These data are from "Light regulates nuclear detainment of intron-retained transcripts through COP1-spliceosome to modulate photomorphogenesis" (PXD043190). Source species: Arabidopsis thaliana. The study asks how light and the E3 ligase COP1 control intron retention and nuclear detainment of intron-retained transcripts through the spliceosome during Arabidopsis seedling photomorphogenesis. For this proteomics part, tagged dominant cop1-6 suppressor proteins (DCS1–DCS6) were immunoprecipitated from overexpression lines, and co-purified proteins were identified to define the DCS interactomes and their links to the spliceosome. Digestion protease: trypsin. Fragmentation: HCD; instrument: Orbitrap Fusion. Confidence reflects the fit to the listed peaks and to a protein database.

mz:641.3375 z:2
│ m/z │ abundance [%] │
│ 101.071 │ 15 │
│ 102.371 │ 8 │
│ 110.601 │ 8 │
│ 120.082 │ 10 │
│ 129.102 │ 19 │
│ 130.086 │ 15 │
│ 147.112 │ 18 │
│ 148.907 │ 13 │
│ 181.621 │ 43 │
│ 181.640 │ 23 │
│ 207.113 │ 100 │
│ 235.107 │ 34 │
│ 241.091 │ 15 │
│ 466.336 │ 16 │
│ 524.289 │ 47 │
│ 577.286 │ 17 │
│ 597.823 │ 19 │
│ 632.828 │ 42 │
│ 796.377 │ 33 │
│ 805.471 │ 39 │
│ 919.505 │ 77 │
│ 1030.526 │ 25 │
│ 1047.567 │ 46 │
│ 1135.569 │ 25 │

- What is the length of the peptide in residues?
  10 residues.

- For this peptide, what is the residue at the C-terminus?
  Lysine, written K.

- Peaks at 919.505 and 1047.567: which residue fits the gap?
  A difference of 128.062 is observed; it matches glutamine (Q), residue mass 128.059.

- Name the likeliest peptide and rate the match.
  #1 SFQNYRPNKK, probability 99%

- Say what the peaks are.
  101.071: immonium Q, 120.082: immonium F, 129.102: y1-H2O, 130.086: y1-NH3, 147.112: y1, 207.113: a2, 235.107: b2, 524.289: y8++, 597.823: y9++, 632.828: precursor-NH3++, 796.377: b6, 805.471: y6, 919.505: y7, 1030.526: y8-NH3, 1047.567: y8, 1135.569: b9

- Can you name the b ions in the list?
  b2, b6 and b9.

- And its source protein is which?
  Cytochrome f (petA, P56771), residues 136 to 145 (not unique: other genes encoding it, 1).